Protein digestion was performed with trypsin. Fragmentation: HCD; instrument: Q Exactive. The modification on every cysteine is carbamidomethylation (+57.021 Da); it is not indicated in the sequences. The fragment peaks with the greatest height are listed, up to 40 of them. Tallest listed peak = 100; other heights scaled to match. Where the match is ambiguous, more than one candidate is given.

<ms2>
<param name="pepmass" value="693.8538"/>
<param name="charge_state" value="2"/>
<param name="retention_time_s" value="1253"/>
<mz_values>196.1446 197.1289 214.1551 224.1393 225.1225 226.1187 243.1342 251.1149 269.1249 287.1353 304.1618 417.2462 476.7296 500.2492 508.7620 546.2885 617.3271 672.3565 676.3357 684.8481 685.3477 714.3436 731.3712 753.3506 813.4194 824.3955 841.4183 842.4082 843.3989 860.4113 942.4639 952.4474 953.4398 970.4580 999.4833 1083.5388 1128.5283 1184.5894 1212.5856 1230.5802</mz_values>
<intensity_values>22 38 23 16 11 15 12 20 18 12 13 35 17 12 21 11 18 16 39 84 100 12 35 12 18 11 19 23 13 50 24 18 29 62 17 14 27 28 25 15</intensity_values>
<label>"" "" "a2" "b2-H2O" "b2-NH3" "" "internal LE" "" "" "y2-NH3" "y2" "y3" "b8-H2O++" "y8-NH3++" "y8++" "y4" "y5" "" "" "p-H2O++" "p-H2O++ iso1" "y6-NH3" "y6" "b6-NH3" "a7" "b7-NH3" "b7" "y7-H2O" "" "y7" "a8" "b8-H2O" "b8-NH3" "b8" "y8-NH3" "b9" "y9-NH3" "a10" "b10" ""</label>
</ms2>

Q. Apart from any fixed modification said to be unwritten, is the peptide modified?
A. No, there is none to report.

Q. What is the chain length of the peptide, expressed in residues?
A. It contains 11 residues.

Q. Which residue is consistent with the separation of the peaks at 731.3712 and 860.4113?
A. The separation is 129.0401, consistent with glutamate (E) at residue mass 129.0426.

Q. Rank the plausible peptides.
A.
1. QLERENAELER (99%)

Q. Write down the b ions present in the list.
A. b7, b8, b9 and b10.

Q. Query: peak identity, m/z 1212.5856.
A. At m/z 1212.5856 the ion is b10, which denotes the first 10 residues (QLERENAELE), charge 1+.

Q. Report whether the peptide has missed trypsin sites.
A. Yes, 1: after R4.

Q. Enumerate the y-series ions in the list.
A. y2, y3, y4, y5, y6, y7 and y8.